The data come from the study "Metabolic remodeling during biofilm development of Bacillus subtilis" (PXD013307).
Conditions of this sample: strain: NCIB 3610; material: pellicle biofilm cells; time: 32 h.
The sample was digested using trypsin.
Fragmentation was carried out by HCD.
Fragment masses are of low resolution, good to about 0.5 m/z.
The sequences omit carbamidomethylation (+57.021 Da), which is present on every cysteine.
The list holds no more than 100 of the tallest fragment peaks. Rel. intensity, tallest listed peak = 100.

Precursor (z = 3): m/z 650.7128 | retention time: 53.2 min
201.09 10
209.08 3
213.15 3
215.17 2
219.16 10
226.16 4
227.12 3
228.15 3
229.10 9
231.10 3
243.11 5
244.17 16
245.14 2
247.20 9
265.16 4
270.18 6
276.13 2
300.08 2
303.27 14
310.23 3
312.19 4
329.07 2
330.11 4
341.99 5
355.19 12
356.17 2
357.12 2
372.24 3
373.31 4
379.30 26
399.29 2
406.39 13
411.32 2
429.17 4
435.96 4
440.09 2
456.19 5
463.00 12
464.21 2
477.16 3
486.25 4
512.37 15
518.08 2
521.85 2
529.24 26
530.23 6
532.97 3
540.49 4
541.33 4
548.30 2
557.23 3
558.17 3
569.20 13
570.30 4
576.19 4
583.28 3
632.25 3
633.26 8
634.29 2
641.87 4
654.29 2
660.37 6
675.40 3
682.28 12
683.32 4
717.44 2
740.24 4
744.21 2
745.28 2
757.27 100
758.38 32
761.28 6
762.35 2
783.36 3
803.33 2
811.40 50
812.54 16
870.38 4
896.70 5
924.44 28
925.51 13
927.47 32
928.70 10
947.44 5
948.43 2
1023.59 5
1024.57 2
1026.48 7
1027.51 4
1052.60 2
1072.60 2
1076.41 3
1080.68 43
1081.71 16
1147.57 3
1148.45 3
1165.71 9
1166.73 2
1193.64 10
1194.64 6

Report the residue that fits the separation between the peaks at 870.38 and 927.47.
The two peaks differ by 57.09; this matches glycine (G), residue mass 57.02.

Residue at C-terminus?
Arginine (R).

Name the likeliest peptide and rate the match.
RAVELLELVGIPMPEKR (secure)

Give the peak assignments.
- b2, 228.15
- b4^2, 229.10
- y2, 303.27
- y6^2, 379.30
- b7^2, 406.39
- b4, 456.19
- b8^2, 463.00
- b9^2, 512.37
- y4, 529.24
- y4+i, 530.23
- b5, 569.20
- y5, 660.37
- b6, 682.28
- b6+i, 683.32
- y6, 757.27
- y6+i, 758.38
- b7, 811.40
- y7, 870.38
- b8, 924.44
- b8+i, 925.51
- y8, 927.47
- b9, 1023.59
- b9+i, 1024.57
- y9, 1026.48
- y9+i, 1027.51
- b10, 1080.68
- b10+i, 1081.71
- b11, 1193.64
- b11+i, 1194.64

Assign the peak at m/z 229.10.
It is b4^2 at m/z 229.10: the first 4 residues (RAVE), charge 2+.